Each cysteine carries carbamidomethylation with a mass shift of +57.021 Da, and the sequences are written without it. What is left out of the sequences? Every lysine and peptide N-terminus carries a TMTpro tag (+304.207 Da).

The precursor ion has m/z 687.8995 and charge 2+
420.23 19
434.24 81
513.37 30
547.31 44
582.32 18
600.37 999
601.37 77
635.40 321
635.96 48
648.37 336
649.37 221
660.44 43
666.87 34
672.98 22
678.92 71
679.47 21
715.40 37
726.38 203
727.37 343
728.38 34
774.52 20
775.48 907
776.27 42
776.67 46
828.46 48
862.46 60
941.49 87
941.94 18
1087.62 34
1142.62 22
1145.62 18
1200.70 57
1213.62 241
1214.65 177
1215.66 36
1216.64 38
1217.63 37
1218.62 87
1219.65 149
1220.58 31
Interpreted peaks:
- y4, 513.37
- y5 +S, 600.37
- y6 +D, 715.40
- y7 +L, 828.46
- b1 +E, 434.24
- b2 +I, 547.31
- b3 +L, 660.44
- b4 +D, 775.48
- b5 +S, 862.46
- b7 +PQ, 1087.62
- b8 +L, 1200.70
- y5-H2O, 582.32
- y8 or b6-H2O, 941.49
- prec-H2O²⁺, 678.92
- y5+i, 601.37
Call: EILDSPQLR
Certainty: firm
PTMs: only the fixed ones
Theoretical neutral mass: 1373.7839 Da
Error: +0.4 ppm
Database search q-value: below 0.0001
Taxon: Streptomyces formicae
Observed mass: 1373.784 Da
Stretches of unproven order: P6-Q7

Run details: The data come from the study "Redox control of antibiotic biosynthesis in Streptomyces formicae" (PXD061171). Species sampled: Streptomyces formicae. Sample conditions: material: whole-cell biomass; medium: SFM agar; time: 5 days growth. The proteins underwent trypsin digestion. How were the spectra acquired? On Orbitrap Eclipse, using CID. MS2 resolution: low (0.5 m/z tolerance).